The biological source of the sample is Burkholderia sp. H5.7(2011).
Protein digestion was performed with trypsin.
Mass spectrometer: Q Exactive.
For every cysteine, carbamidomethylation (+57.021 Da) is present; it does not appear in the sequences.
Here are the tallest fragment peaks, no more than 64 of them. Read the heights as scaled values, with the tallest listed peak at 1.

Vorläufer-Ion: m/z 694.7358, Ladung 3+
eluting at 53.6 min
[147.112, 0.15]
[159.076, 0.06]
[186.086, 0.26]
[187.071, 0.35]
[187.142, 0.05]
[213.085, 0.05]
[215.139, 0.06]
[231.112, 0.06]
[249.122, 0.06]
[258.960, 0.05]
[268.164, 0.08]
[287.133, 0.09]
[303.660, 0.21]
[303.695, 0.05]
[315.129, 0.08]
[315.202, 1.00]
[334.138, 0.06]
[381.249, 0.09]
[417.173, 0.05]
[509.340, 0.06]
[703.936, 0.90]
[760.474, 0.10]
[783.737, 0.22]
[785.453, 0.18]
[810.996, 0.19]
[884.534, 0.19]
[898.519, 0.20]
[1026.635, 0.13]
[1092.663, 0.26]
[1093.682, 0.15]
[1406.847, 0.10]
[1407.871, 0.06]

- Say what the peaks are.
  147.112: y1 +K, 315.202: y3 +PA, 785.453: y8, 898.519: y9 +I, 1026.635: y10 +K, 1406.847: y14, 703.936: y14(2+), 760.474: y15(2+) +L, 810.996: y16(2+) +T, 884.534: y17(2+) +F, 186.086: b3 +GAG, 315.129: b4 +E, 287.133: a4, 159.076: int GE-CO, 187.071: int GE, 187.142: int TL-CO, 215.139: int TL, 231.112: int FT-H2O, 249.122: int FT, 268.164: int LPG, 334.138: int GEF, 381.249: int LPGL, 509.340: int PGLLK

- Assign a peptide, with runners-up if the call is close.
  * GAGEFTLPGLLKITAQAVPAK | very strong

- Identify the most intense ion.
  At m/z 315.202: y3, corresponding to the last 3 residues (PAK), charge 1+.

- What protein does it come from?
  DNA-binding protein (BGV66_02630, A0A118VFC0, Burkholderia ubonensis), residues 89 to 109 (other genes whose proteins hold it: 1).

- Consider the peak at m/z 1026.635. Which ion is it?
  Assignment for m/z 1026.635: y10, i.e. the last 10 residues (KITAQAVPAK), charge 1+.

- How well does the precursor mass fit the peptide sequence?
  The calculated m/z equals 694.7368; accordingly, the error equals -1.4 ppm.